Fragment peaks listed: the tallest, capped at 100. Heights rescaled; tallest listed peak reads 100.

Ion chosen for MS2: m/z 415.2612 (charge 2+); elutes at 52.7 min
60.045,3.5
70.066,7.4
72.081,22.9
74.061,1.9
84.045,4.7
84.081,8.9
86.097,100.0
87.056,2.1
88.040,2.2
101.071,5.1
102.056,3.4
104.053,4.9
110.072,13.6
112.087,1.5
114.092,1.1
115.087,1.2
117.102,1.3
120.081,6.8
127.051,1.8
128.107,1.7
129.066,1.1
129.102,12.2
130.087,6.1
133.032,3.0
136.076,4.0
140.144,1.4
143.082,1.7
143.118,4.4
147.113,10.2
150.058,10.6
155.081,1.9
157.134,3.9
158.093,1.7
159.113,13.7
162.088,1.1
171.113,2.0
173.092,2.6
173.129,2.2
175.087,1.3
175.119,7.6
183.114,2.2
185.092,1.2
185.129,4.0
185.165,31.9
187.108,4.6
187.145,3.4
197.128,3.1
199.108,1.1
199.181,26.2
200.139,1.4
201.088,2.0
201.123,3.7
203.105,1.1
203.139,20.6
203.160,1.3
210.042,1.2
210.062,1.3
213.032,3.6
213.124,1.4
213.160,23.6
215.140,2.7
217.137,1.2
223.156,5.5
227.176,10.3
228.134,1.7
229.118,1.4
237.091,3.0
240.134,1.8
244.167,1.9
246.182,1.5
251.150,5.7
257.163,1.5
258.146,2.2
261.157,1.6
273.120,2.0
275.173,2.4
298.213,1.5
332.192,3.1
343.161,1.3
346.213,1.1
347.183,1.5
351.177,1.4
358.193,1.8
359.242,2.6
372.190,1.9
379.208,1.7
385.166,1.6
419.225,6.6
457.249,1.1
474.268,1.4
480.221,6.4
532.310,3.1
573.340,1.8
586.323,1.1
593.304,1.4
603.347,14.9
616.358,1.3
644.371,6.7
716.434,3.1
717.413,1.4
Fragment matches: 147.11 y_1+ | 275.17 y_2+ | 332.19 y_3+ | 419.23 y_4+ | 532.31 y_5+ | 603.35 y_6+ | 716.43 y_7+ | 227.18 b_2+ | 298.21 b_3+ | 129.10 y_1-H2O+ | 130.09 y_1-NH3+ | 257.16 y_2-H2O+ | 258.15 y_2-NH3+ | 586.32 y_6-NH3+ | 199.18 a_2+ | 273.12 internal-SGQ | 60.05 Imm-S | 84.05 Imm-Q-NH3 | 84.08 Imm-K-NH3 | 86.10 Imm-L/I | 101.07 Imm-Q
Proposed peptide: LLALSGQK
Assignment confidence: 99%
Close rivals: n/a
Molecular formula: C37H68N10O11 | Precursor error: +1.1 ppm | Bond coverage: 7 of 7 | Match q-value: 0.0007 | Protein match: GILT-like protein C02D5.2 (C02D5.2, P34276) | Position in protein: 265-272 | Organism: Caenorhabditis elegans

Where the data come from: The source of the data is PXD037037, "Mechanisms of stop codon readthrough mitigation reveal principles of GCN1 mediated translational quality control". Species listed for the study: Caenorhabditis elegans and Homo sapiens. Proteins were subjected to digestion with trypsin. Fragmentation was carried out by HCD, with Q Exactive HF as the instrument.